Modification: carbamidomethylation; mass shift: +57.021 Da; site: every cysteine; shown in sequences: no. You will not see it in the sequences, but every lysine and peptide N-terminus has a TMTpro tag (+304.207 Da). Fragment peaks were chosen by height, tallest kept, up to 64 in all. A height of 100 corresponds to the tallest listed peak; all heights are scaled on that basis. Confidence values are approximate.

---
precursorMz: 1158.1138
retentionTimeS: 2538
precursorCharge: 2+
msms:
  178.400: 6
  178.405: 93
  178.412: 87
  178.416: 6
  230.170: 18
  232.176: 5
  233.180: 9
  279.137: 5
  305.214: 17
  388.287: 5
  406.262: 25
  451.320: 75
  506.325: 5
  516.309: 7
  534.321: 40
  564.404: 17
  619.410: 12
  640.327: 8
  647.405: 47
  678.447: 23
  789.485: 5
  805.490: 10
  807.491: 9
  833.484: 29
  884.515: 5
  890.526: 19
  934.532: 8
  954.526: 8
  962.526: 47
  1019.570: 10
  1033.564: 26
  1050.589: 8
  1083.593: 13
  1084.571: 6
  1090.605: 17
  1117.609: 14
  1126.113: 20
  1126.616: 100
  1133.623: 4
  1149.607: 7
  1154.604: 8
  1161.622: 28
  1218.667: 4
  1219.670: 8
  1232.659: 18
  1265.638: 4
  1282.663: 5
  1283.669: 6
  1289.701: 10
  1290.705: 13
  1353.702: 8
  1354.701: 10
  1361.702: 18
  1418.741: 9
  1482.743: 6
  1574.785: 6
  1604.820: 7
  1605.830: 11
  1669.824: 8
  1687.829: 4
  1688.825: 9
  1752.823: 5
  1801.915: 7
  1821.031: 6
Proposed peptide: TQLWEAQAEM(ox)ENIK
Reliability: confident
Lower-ranked matches: none close
Monoisotopic mass: 2314.2124 Da
Mass error: +0.3 ppm
Share of listed intensity explained: 60%
Cleavages seen: 13 of 13
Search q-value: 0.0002
Protein match: Rab GTPase-binding effector protein 1 (RABEP1, Q15276)
Residues: 76-89
Taxon: Homo sapiens
Order not shown by the fragments: none
Fragment ions: 451.320 y1, 564.404 y2, 678.447 y3, 807.491 y4, 954.526 y5, 1154.604 y7, 1282.663 y8, 1353.702 y9, 1482.743 y10, 406.262 b1, 534.321 b2, 647.405 b3, 833.484 b4, 962.526 b5, 1033.564 b6, 1161.622 b7, 1232.659 b8, 1361.702 b9, 789.485 y4-H2O, 890.526 y5-CH4SO, 1019.570 y6-CH4SO, 1090.605 y7-CH4SO, 1218.667 y8-CH4SO, 1265.638 y8-NH3, 1289.701 y9-CH4SO, 1418.741 y10-CH4SO, 1604.820 y11-CH4SO, 516.309 b2-H2O, 1687.829 b12-CH4SO, 506.325 a2, 619.410 a3, 805.490 a4, 934.532 a5, 1133.623 a7, 1126.113 prec-CH4SO++, 1149.607 prec-NH3++, 305.214 tag ion, 1283.669 y8 isotope, 1290.705 y9-CH4SO isotope, 1354.701 y9 isotope, 1605.830 y11-CH4SO isotope

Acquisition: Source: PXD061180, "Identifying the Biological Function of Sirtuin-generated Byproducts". Source organism: Homo sapiens. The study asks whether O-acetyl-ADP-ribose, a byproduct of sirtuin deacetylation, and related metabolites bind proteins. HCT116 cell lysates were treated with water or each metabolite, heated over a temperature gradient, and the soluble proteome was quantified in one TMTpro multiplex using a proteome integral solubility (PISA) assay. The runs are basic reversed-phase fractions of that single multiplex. Experimental condition: strain: HCT116; material: cell lysate; extract: soluble fraction after 48-58 °C heat gradient; multiplexed treatments: water control, O-acetyl-ADP-ribose, ADP-ribose, nicotinamide, NAD, AMP (1 mM each). Enzyme: trypsin. Instrument used: Orbitrap Fusion Lumos. Fragmentation used: HCD.